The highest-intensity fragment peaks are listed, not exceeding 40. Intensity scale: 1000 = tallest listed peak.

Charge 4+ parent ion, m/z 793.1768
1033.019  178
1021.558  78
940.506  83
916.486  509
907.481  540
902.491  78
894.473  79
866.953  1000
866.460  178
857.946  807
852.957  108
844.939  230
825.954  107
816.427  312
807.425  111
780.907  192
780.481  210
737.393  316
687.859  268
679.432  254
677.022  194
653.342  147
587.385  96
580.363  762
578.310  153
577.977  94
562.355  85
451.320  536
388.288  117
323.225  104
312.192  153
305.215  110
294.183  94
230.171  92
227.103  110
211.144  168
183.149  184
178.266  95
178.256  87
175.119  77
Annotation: int PI-CO = 183.149, int PI = 211.144, int PIT-H2O = 294.183, whole tag = 305.215, int PIT = 312.192, y1 = 451.320, y2-H2O = 562.355, y2 = 580.363, y3 = 679.432, b9²⁺ = 687.859, b10²⁺ = 737.393, y4 = 780.481, b11²⁺ = 780.907, b12-H2O²⁺ = 807.425, b12²⁺ = 816.427, b13-H2O²⁺ = 857.946, b13²⁺ = 866.953, b14-H2O²⁺ = 907.481, b14²⁺ = 916.486, y5 = 940.506, b16²⁺ = 1021.558
First choice: [+304.2071]-ETSRPNWAQVSATVPITSC[+57.0215]TVEK[+304.2071]
Assignment confidence: high, 99%
Alternative assignments: n/a
PTMs: a TMTpro tag on the N-terminus, carbamidomethylation on C19 and a TMTpro tag on K23; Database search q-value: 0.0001; Protein: Titin (Ttn, A2ASS6); Protein positions: 21218-21240; Measured neutral mass: 3168.678 Da

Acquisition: The origin of the sample is Mus musculus. The sample: material: heart. Proteolysis: trypsin. Spectra were acquired by HCD fragmentation; the instrument was Orbitrap Fusion Lumos.